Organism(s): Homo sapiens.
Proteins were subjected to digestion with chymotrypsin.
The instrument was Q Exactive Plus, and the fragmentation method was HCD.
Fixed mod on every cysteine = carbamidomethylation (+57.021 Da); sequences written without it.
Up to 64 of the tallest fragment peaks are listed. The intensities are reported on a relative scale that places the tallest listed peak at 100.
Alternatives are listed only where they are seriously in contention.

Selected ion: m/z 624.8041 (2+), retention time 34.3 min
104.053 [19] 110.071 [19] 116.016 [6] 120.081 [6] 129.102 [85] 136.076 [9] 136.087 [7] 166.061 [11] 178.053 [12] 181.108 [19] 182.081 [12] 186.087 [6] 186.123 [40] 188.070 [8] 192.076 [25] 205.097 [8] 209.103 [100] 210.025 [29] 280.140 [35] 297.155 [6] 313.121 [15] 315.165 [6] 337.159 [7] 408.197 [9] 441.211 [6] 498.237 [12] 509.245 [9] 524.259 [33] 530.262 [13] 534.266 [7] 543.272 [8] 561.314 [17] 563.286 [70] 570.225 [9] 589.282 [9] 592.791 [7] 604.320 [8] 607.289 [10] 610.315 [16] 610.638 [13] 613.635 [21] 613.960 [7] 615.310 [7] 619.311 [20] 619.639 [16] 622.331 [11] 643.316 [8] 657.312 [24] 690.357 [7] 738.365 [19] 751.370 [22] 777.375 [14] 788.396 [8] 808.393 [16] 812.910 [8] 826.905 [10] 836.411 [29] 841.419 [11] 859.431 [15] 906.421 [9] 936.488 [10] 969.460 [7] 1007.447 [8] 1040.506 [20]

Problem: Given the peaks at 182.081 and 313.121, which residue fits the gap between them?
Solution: Difference 131.040, in line with methionine (M) (residue mass 131.040).

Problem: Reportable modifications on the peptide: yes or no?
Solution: No, none to report.

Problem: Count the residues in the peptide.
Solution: Its length is 12 residues.

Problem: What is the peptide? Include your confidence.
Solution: AHAGATLEGKMY - 99%

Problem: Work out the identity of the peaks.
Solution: 182.08 = y(1) +Y | 313.12 = y(2) +M | 441.21 = y(3) +K | 498.24 = y(4) +G | 841.42 = y(7) +TLE | 969.46 = y(9) +GA | 1040.51 = y(10) +A | 589.28 = y(11)^2 +H | 209.10 = b(2) +AH | 280.14 = b(3) +A | 337.16 = b(4) +G | 408.20 = b(5) +A | 509.25 = b(6) +T | 622.33 = b(7) +L | 751.37 = b(8) +E | 808.39 = b(9) +G | 936.49 = b(10) +K | 534.27 = b(11)^2 +M | 604.32 = b(7)-18 | 181.11 = a(2) | 297.16 = int. EGK-18 | 315.17 = int. EGK | 104.05 = immonium M | 110.07 = immonium H | 136.08 = immonium Y

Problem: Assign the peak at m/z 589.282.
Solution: The annotation at m/z 589.282 is y(11)^2, which stands for the last 11 residues (HAGATLEGKMY), charge 2+.

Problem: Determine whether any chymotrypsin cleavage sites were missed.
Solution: Total missed: 1 (after L7).

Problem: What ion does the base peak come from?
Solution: Ion b(2) is the peak at m/z 209.103: the first 2 residues (AH), charge 1+.